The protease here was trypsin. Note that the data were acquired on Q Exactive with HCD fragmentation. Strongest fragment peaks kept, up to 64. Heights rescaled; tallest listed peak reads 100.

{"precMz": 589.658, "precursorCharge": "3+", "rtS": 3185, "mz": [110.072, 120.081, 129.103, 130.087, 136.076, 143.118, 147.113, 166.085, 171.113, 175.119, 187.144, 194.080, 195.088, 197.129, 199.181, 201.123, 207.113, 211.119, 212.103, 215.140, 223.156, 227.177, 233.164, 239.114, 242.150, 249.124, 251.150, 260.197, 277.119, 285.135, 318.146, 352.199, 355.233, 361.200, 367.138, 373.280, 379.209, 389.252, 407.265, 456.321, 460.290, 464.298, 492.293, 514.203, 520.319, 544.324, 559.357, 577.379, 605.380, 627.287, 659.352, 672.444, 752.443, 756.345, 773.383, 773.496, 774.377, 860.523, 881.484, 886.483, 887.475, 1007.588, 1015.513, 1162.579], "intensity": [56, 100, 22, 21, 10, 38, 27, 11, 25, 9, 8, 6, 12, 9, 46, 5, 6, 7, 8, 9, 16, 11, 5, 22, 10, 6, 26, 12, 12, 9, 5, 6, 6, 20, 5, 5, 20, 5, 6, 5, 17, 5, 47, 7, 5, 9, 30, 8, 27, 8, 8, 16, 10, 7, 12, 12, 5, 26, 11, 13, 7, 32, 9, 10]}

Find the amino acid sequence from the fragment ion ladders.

The 3+ precursor ion, m/z 589.658, has neutral mass 1765.952 Da.

Reading the y ions from the C-terminus, with water plus a proton (19.018) as the start:
y1 147.113: +128.095 = K
y2 260.197: +113.084 = L/I
y3 407.265: +147.068 = F
y4 544.324: +137.059 = H
y5 659.352: +115.028 = D
y6 773.383: +114.031 = N
y7 886.483: +113.100 = L/I
y8 1015.513: +129.030 = E
y9 1162.579: +147.066 = F
Step from the last y ion to MH+: 604.38 = an unresolved gap

From a start of one proton (1.007), the b ions read from the N-terminal end:
b2 251.150: +250.143 = a gap that could be H + L/I
b3 379.209: +128.059 = Q
b4 492.293: +113.084 = L/I
b5 605.380: +113.087 = L/I
b6 752.443: +147.063 = F
b7 881.484: +129.041 = E

Sequence with mass gaps: [250.143]QLLFELNDHFLK. L is written for L/I.

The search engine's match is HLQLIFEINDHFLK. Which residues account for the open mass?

HL weighs 250.143, for the gap of 250.143.
Total: 1765.952 Da calculated, 1765.952 Da from the precursor.

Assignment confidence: almost certain, 99%
Explained peaks: imm. H (110.072) | imm. F (120.081) | y1-H2O+ (129.103) | y1-NH3+ (130.087) | y1+ (147.113) | internal LI-CO (199.181) | a2+ (223.156) | internal LI (227.177) | internal LQ (242.150) | internal FE-CO (249.124) | b2+ (251.150) | y2+ (260.197) | internal FE (277.119) | internal HF (285.135) | internal LQL (355.233) | b3-H2O+ (361.200) | internal NDH (367.138) | b3+ (379.209) | y3-H2O+ (389.252) | y3+ (407.265) | a4+ (464.298) | b4+ (492.293) | internal NDHF (514.203) | y4+ (544.324) | a5+ (577.379) | b5+ (605.380) | y5+ (659.352) | b6+ (752.443) | y6+ (773.383) | b7+ (881.484) | y7+ (886.483) | y8+ (1015.513) | y9+ (1162.579)